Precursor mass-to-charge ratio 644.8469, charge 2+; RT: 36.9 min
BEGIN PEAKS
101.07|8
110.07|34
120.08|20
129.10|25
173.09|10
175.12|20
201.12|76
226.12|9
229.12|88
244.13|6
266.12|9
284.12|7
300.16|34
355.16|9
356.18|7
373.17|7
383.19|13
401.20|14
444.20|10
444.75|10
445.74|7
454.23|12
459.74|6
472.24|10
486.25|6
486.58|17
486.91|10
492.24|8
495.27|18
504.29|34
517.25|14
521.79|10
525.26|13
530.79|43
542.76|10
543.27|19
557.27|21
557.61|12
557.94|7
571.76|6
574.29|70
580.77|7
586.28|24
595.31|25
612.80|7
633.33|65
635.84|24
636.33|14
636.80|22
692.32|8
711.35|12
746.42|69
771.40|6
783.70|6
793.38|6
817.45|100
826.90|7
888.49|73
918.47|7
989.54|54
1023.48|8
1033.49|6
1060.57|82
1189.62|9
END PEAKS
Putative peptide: VEATAAIEGSGKR 0.99
PTMs: none
Intensity explained: 67%
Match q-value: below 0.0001
Organism: Bacteroides intestinalis
Measured neutral mass: 1287.679 Da
Marked peaks: y8 at 817.45; b2 at 229.12; y11 at 1060.57; a2 at 201.12; y9 at 888.49; y7 at 746.42; y6 at 633.33; y10 at 989.54; y11(2+) at 530.79; b3 at 300.16; y5 at 504.29; y12(2+) at 595.31; prec-H2O(2+) at 635.84; y1 at 175.12; b6 at 543.27; y10(2+) at 495.27; b4 at 401.20; b6-H2O at 525.26; b4-H2O at 383.19; b5-H2O at 454.23; y11-H2O(2+) at 521.79; y9(2+) at 444.75; AT internal at 173.09; b5 at 472.24; y12 at 1189.62; ATA-H2O internal at 226.12; ATA internal at 244.13

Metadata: For digestion, trypsin was used. The peptide ions were fragmented by HCD; the mass spectrometer was Orbitrap Exploris 480.